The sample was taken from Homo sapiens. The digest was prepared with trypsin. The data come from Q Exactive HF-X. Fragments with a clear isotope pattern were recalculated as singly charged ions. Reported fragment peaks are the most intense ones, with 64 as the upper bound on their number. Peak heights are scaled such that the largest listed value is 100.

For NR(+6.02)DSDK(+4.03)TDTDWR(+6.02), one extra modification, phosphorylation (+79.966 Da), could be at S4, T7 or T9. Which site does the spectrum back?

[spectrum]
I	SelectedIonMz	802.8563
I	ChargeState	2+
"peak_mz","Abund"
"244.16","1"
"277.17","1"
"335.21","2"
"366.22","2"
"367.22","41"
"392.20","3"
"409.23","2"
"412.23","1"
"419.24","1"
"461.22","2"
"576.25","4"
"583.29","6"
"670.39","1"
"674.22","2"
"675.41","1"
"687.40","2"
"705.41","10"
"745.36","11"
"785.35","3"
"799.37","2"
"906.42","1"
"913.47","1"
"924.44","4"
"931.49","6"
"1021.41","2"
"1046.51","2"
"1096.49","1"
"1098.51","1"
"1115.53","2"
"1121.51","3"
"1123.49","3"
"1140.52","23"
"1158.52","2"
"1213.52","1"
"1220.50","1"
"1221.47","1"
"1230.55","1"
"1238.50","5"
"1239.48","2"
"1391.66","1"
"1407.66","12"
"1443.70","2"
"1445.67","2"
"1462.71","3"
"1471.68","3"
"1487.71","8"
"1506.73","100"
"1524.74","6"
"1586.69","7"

With the modification at S4, the peptide reads NR(+6.02)DS(+79.97)DK(+4.03)TDTDWR(+6.02). For y6 at 799.37, y7 at 931.49 and y8 at 1046.51, S4 gives a match and placement on T7 gives none. S4, not T9, is consistent with y4 at 583.29, y7 at 931.49 and y8 at 1046.51.

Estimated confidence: 99%
Annotation:
277.17,b2
367.22,y2
392.20,b3
461.22,b4-H3PO4
576.25,b5-H3PO4
583.29,y4
674.22,b5
799.37,y6
924.44,b8-H3PO4
931.49,y7
1046.51,y8
1115.53,y9-H3PO4
1140.52,b10-H3PO4
1213.52,y9
1221.47,b10-NH3
1230.55,y10-H3PO4
1238.50,b10